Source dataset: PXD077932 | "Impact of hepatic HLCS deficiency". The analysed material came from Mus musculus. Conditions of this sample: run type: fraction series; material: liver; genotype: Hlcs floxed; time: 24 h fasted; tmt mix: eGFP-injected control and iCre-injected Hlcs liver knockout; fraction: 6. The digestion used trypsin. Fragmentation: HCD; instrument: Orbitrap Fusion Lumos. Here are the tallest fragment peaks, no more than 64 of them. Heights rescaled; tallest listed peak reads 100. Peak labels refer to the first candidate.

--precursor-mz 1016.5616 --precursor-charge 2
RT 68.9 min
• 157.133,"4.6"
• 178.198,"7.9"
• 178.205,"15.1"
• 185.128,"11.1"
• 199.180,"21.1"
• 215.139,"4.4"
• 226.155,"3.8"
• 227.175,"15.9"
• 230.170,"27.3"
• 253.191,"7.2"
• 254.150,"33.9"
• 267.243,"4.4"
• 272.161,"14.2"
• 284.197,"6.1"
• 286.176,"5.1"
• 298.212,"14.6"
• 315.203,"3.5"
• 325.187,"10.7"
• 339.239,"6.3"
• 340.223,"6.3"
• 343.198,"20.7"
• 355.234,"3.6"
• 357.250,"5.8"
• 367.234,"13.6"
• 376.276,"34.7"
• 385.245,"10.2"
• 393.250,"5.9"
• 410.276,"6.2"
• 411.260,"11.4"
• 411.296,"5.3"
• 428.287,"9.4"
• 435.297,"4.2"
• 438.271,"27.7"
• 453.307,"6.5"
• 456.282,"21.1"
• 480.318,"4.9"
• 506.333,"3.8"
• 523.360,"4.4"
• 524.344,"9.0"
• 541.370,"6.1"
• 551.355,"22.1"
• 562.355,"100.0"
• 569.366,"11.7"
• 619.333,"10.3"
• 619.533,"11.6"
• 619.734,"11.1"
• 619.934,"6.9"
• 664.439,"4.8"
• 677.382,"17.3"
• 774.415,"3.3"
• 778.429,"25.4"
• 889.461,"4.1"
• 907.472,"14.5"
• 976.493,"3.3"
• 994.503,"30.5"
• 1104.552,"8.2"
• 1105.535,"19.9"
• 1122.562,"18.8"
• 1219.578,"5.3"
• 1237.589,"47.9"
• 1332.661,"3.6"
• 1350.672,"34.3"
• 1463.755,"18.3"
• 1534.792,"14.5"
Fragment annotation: 157.133 [int. LA-CO], 185.128 [int. LA], 199.180 [a(2)], 215.139 [int. TL], 227.175 [b(2)], 230.170 [intact tag], 254.150 [int. LGT-H2O], 272.161 [int. LGT], 284.197 [b(3)], 286.176 [int. TLA], 298.212 [int. LAL], 343.198 [int. GTLA], 357.250 [a(4)], 367.234 [b(4)-H2O], 376.276 [y(1)], 385.245 [b(4)], 411.296 [int. LALI], 480.318 [b(5)-H2O], 541.370 [a(6)], 551.355 [b(6)-H2O], 562.355 [y(2)], 569.366 [b(6)], 664.439 [b(7)-H2O], 677.382 [y(3)], 778.429 [y(4)], 889.461 [y(5)-H2O], 907.472 [y(5)], 976.493 [y(6)-H2O], 994.503 [y(6)], 1104.552 [y(7)-H2O], 1105.535 [y(7)-NH3], 1122.562 [y(7)], 1219.578 [y(8)-H2O], 1237.589 [y(8)], 1332.661 [y(9)-H2O], 1350.672 [y(9)], 1463.755 [y(10)], 1534.792 [y(11)]
Candidates, best first:
#1 ILGTLALIDQSETDWK[+229.1629] (confidence 99%)
Modified residues: a TMT 6/10/11-plex tag on K16
Monoisotopic mass: 2031.1091 Da
Precursor error: -0.2 ppm
Matched intensity: 75%
Backbone bonds with an ion: 14 of 15
Source protein: Inorganic pyrophosphatase 2, mitochondrial (Ppa2, Q91VM9)
Residues: 183-198
Measured neutral mass: 2031.109 Da
Order not shown by the fragments: none